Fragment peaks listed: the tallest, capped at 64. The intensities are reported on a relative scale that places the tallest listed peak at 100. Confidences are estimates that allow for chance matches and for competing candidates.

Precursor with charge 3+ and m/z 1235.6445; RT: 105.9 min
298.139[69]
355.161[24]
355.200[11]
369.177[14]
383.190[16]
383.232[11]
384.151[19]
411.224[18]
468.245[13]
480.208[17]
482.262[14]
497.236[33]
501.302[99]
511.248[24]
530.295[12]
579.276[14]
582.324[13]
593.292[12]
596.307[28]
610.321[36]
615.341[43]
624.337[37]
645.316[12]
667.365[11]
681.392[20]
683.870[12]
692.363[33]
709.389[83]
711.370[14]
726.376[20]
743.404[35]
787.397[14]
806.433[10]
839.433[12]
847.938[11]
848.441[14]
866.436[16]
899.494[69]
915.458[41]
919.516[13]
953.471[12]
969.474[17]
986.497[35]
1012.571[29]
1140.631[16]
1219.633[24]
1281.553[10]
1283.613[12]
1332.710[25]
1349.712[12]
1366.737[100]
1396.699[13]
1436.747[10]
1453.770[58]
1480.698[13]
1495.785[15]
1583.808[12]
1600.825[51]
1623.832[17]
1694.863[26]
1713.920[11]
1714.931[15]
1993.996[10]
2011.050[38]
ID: LPDGNIVPIGDQLYQAPEALFSPEQLGVQNPGLSK, 99%
Modified residues: none; Monoisotopic mass: 3703.9097 Da; Explained intensity: 82%; Protein: Actin related protein T2 (ACTRT2, A0AC11D443); Residues whose order the peaks leave open: L1-G4, G10-Q12, P17-A19, P23-E24, G27-V28, P31-K35
Fragment annotation: 1366.737: y13 | 501.302: y5 | 709.389: b7 | 298.139: int APE | 899.494: y9 | 1453.770: y14 | 1600.825: y15 | 615.341: y6 | 2011.050: y19 | 624.337: int PIGDQL | 610.321: b6 | 743.404: y7 | 692.363: b7-17 | 497.236: b5 | 1012.571: y10 | 596.307: int PDGNIV | 1694.863: b16 | 1332.710: b13 | 355.161: int PEQ | 1219.633: b12 | 511.248: int PIGDQ | 681.392: a7 | 726.376: y7-17 | 384.151: int PDGN | 411.224: int PEAL | 480.208: b5-17 | 1623.832: b15 | 383.190: b4 | 1140.631: y11 | 1495.785: b14 | 1714.931: y16 isotope | 369.177: int APEA | 848.441: y16-18^2+ | 582.324: a6 | 468.245: int PEQL | 919.516: b9 | 593.292: b6-17 | 683.870: y13^2+ | 1349.712: y13-17 | 1583.808: y15-17 | 1713.920: y16 | 355.200: a4 | 806.433: b8 | 1436.747: y14-17 | 1993.996: y19-17

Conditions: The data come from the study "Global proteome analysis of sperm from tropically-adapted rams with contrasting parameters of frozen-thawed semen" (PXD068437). The biological source of the sample is Ovis aries. The proteins underwent trypsin digestion. Instrument of acquisition: Q Exactive Plus.